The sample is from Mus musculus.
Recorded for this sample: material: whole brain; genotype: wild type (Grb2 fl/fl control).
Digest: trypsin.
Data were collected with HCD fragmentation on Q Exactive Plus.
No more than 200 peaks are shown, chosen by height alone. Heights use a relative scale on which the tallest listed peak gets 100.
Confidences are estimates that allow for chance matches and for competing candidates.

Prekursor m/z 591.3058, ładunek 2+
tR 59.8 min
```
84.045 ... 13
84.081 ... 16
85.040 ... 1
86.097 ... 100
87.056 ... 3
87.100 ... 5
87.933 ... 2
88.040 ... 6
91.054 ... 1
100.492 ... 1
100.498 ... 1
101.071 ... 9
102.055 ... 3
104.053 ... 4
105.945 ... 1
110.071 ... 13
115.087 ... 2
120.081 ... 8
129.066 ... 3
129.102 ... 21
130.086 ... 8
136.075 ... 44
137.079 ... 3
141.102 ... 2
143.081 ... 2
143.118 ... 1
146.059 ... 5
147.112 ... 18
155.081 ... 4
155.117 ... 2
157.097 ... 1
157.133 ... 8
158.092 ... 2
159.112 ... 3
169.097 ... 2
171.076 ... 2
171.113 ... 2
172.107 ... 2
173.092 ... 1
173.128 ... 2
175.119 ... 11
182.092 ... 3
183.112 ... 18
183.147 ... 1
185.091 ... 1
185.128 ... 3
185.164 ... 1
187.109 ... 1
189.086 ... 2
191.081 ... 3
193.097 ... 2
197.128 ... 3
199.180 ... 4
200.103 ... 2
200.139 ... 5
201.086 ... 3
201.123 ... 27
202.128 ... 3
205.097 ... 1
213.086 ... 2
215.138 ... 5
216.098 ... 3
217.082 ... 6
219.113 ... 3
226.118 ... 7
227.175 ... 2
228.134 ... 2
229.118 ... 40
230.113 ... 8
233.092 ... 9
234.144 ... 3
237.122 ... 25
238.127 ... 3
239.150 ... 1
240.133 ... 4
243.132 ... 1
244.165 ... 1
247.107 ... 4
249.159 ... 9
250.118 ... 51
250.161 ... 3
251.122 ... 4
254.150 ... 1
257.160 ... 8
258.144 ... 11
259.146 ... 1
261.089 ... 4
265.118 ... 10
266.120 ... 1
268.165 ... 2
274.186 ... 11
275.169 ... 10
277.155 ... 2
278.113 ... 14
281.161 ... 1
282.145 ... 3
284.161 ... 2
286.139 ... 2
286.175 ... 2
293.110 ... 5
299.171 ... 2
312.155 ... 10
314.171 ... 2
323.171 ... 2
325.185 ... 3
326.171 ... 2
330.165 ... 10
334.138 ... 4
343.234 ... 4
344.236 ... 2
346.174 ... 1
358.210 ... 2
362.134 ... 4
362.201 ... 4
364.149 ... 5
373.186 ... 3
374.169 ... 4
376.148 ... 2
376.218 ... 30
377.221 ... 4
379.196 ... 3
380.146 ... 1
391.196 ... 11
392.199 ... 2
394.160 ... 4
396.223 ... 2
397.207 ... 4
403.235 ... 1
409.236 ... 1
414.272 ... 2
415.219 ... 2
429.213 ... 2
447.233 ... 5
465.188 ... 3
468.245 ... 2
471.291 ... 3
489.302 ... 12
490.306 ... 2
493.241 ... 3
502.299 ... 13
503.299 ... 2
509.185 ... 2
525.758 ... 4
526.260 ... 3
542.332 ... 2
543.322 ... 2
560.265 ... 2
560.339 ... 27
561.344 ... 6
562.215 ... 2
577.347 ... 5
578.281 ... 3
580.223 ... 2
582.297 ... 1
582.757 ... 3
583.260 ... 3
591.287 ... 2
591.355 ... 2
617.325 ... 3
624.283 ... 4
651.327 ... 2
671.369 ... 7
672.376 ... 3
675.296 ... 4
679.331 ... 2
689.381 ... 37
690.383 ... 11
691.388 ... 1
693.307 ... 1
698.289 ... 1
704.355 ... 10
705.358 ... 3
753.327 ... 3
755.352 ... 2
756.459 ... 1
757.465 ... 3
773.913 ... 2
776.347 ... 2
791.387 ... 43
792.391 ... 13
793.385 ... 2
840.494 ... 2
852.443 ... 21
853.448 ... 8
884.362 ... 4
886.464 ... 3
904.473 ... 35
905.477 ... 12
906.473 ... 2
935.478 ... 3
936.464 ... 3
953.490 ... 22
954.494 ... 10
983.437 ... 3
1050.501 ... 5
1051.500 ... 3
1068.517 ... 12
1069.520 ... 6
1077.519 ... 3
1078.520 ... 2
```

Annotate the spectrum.
84.045 → imm E-H2O
84.081 → imm K-NH3
86.097 → imm L/I
87.100 → imm L/I isotope
88.040 → imm D
101.071 → imm Q
102.055 → imm E
129.102 → y1-H2O
130.086 → y1-NH3
136.075 → imm Y
137.079 → imm Y isotope
147.112 → y1
157.133 → int AL-CO
173.092 → int EA-CO
185.128 → int AL
189.086 → int DT-CO
197.128 → int LT-H2O
201.086 → int EA
201.123 → a2
202.128 → a2 isotope
215.138 → int LT
217.082 → int DT
229.118 → b2
230.113 → int TQ
237.122 → int TY-CO
238.127 → int TY-CO isotope
247.107 → int TY-H2O
257.160 → y2-H2O
258.144 → y2-NH3
259.146 → y2-NH3 isotope
265.118 → int TY
266.120 → int TY isotope
268.165 → int ALT-H2O
275.169 → y2
286.175 → int ALT
293.110 → int YE
312.155 → b3-H2O
314.171 → int EAL
330.165 → b3
358.210 → y3-H2O
362.134 → int DTY-H2O
364.149 → int YEA
376.148 → int TYE-H2O
376.218 → y3
377.221 → y3 isotope
380.146 → int DTY
394.160 → int TYE
415.219 → int EALT
468.245 → y8-H2O++
471.291 → y4-H2O
489.302 → y4
490.306 → y4 isotope
509.185 → int DTYE
525.758 → y9-H2O++
526.260 → y9-H2O++ isotope
542.332 → y5-H2O
560.339 → y5
561.344 → y5 isotope
582.297 → parent-H2O++
671.369 → y6-H2O
672.376 → y6-H2O isotope
675.296 → b6-H2O
689.381 → y6
690.383 → y6 isotope
691.388 → y6 2nd isotope
693.307 → b6
852.443 → y7
853.448 → y7 isotope
935.478 → y8-H2O
936.464 → y8-NH3
953.490 → y8
954.494 → y8 isotope
1050.501 → y9-H2O
1051.500 → y9-H2O isotope
1068.517 → y9
1069.520 → y9 isotope

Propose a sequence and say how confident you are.
LDTYEALTQK, probability 99%
Likely also present: NYLSSDVEVR, charge 2, m/z 591.29; its peaks: y1 175.119, y2 274.186, b2 278.113, b3 391.196, y4 502.299, y5 617.325, y6 704.355, y7 791.387, y8 904.473